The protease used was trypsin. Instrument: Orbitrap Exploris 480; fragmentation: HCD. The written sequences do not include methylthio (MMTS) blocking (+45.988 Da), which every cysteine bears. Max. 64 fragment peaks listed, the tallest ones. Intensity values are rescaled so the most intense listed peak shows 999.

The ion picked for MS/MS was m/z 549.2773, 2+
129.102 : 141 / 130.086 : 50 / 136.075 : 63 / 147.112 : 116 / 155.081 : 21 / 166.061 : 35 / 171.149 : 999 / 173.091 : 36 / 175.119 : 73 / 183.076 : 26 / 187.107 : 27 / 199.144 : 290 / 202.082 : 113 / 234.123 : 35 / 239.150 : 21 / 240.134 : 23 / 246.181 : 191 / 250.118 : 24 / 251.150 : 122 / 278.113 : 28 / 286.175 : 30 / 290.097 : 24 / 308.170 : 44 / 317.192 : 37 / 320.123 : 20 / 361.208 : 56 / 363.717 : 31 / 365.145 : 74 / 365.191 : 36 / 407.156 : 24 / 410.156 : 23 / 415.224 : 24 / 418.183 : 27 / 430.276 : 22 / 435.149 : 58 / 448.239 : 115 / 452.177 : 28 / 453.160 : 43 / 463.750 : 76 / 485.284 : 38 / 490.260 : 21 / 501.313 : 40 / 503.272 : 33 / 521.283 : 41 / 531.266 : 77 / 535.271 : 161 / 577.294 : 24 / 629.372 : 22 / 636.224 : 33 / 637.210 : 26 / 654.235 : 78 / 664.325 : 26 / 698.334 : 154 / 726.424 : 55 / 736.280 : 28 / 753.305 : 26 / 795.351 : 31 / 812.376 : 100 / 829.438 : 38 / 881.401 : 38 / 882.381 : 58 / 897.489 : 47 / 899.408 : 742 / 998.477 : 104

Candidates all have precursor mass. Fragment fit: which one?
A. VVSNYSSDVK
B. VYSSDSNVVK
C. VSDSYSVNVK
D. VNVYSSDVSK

The answer is A.

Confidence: almost certain
Identified fragments: 129.102 y1-H2O+; 130.086 y1-NH3+; 136.075 imm(Y); 147.112 y1+; 171.149 a2+; 187.107 int. VS; 199.144 b2+; 202.082 int. SN; 246.181 y2+; 250.118 int. NY-CO; 278.113 int. NY; 286.175 b3+; 290.097 int. SSD; 361.208 y3+; 365.145 int. SNY; 448.239 y4+; 452.177 int. SNYS; 453.160 int. YSSD; 535.271 y5+; 698.334 y6+; 795.351 y7-NH3+; 812.376 y7+; 881.401 y8-H2O+; 882.381 y8-NH3+; 899.408 y8+; 998.477 y9+
Further peaks fit a co-eluting peptide: EAGGGPQAIAAR/2 at m/z 549.29, with 175.119 y1+; 317.192 y3+; 430.276 y4+; 501.313 y5+; 629.372 y6+; 726.424 y7+; 897.489 y10+